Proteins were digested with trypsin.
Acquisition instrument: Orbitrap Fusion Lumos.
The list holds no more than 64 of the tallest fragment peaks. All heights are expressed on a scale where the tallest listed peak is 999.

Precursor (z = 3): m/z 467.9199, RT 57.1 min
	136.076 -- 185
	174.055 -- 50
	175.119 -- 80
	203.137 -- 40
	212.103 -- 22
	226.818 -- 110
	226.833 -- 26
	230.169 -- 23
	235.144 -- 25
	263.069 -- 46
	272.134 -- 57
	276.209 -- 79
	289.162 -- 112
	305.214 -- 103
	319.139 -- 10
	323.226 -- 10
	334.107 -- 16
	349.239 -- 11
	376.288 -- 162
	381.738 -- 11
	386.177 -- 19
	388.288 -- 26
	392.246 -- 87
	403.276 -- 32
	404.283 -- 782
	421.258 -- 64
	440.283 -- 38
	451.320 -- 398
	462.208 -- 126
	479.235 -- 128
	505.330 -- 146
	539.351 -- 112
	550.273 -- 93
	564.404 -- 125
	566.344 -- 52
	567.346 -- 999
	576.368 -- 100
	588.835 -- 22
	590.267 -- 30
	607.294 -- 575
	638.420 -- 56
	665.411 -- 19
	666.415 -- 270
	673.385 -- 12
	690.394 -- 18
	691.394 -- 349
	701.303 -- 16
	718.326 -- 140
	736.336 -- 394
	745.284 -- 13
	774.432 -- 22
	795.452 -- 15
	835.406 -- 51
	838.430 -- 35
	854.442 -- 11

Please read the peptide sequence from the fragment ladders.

Since the precursor at m/z 467.9199 has charge 3+, its neutral mass is 1400.738 Da.

y series, reading in from the C-terminus, initial value water plus a proton (19.018):
y1 175.119: +156.101 = R
y2 289.162: +114.043 = N
y3 479.235: +190.073 = W(+3.99)
y4 550.273: +71.038 = A
y5 607.294: +57.021 = G
y6 736.336: +129.042 = E
y7 835.406: +99.070 = V
MH+ exceeds the last y ion by 566.34, corresponding to a mass that would fit V + Y, after taking off the terminal +304.21

b series, N-terminal end first, starting from the mass of a proton (1.007):
b1 404.283: +403.276 = V with the terminal +304.21
b2 567.346: +163.063 = Y
b3 666.415: +99.069 = V
b4 795.452: +129.037 = E

The spectrum matches [TMTpro]-VYVEGAW[Trp->Kynurenin]NR, whose calculated mass is 1400.737 Da.

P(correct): 90%
Annotation: {"y1": 175.119, "y2": 289.162, "y3": 479.235, "y4": 550.273, "y5": 607.294, "y6": 736.336, "y7": 835.406, "b1": 404.283, "b2": 567.346, "b3": 666.415, "b4": 795.452, "y2-NH3": 272.134, "y3-NH3": 462.208, "y5-NH3": 590.267, "y6-H2O": 718.326, "a1": 376.288, "a2": 539.351, "a3": 638.420, "int GAW[Trp->Kynurenin]": 319.139, "Imm-Y": 136.076, "intact tag": 305.214}